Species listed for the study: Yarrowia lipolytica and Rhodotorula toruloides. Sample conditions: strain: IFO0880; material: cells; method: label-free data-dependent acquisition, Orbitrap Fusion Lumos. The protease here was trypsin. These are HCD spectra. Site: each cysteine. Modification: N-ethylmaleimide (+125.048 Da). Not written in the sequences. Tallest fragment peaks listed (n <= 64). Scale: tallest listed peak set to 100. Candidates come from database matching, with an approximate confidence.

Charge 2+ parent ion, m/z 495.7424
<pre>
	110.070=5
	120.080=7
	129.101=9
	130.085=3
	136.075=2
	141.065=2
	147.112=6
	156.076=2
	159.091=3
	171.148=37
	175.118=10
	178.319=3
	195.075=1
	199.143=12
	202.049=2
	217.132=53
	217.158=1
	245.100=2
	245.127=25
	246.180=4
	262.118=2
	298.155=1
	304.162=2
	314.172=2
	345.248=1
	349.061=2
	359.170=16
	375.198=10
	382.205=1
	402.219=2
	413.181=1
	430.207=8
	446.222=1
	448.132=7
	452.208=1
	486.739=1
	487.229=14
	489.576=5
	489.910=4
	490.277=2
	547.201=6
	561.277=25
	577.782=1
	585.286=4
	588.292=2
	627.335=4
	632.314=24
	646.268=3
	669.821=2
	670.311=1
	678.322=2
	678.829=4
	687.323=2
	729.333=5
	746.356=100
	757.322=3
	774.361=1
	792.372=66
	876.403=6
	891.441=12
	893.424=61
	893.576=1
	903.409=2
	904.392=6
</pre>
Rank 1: PFNAWAER (confidence 0.99)
Molecular formula: C46H63N13O12
Mass error: -1.7 ppm
Matched intensity: 61%
Neutral mass: 989.470 Da
Residues the ladder does not order: none
Fragment ions:
- imm(F), 120.080
- imm(W), 159.091
- y1, 175.118
- a2, 217.132
- b2, 245.127
- FN internal, 262.118
- y2, 304.162
- b3, 359.170
- y3, 375.198
- b4-NH3, 413.181
- b4, 430.207
- parent-H2O++, 486.739
- parent-NH3++, 487.229
- y4, 561.277
- y5, 632.314
- b6, 687.323
- y6-NH3, 729.333
- y6, 746.356
- y7-NH3, 876.403
- y7, 893.424